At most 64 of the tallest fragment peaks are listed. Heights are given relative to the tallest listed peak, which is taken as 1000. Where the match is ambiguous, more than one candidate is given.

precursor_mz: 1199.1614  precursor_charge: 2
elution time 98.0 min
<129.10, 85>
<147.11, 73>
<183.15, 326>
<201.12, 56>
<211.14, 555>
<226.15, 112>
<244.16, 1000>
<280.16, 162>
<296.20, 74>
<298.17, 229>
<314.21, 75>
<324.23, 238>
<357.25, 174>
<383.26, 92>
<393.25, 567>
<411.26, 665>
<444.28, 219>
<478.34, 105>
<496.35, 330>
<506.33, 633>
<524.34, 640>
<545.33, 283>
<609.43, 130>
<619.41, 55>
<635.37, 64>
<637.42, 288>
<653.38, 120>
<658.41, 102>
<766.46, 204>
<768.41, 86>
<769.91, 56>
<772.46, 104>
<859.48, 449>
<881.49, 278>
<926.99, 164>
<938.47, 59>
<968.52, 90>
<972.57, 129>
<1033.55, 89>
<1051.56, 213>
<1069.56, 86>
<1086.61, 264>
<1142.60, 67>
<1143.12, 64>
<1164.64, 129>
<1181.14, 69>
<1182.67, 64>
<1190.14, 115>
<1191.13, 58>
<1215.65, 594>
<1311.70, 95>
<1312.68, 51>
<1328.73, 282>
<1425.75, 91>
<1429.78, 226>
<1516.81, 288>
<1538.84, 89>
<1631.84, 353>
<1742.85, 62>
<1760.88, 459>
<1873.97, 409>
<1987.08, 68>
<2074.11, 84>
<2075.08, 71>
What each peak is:
147.11 → y1
244.16 → y2
357.25 → y3
444.28 → y4
545.33 → y5
658.41 → y6
772.46 → y7
859.48 → y8
972.57 → y9
1086.61 → y10
1215.65 → y11
1328.73 → y12
1429.78 → y13
1516.81 → y14
1631.84 → y15
1760.88 → y16
1873.97 → y17
1142.60 → y21 2+
211.14 → b2
324.23 → b3
411.26 → b4
524.34 → b5
637.42 → b6
766.46 → b7
881.49 → b8
968.52 → b9
1069.56 → b10
1311.70 → b12
1425.75 → b13
129.10 → y1-H2O
226.15 → y2-H2O
393.25 → b4-H2O
506.33 → b5-H2O
619.41 → b6-H2O
1051.56 → b10-H2O
1164.64 → b11-H2O
183.15 → a2
383.26 → a4
496.35 → a5
609.43 → a6
1190.14 → p-H2O 2+
201.12 → internal-IS
280.16 → internal-PIS-H2O
296.20 → internal-ISI-H2O
298.17 → internal-PIS
314.21 → internal-ISI
653.38 → internal-PISIIE
Candidate peptides: {"LPISIIEDSTIENISNLTSLPK": 0.99}
Mods: none | Elemental formula: C106H181N25O37 | Calculated monoisotopic mass: 2396.3050 Da | Bonds covered: 21 of 21 | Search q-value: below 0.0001 | Measured neutral mass: 2396.308 Da | Residues the ladder does not order: none

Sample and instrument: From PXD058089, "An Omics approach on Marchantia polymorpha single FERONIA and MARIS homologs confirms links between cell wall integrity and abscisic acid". The sample was prepared from Marchantia polymorpha. Sample details: run type: fraction series; material: thallus with rhizoids; pooled conditions: Tak-1, Tak-2, Mpfer-1, Mpmri-1; extract: strong cation exchange fractionation; fraction: SCX fraction 8. The peptides result from digestion with trypsin. Fragmentation: HCD; instrument: Q Exactive Plus.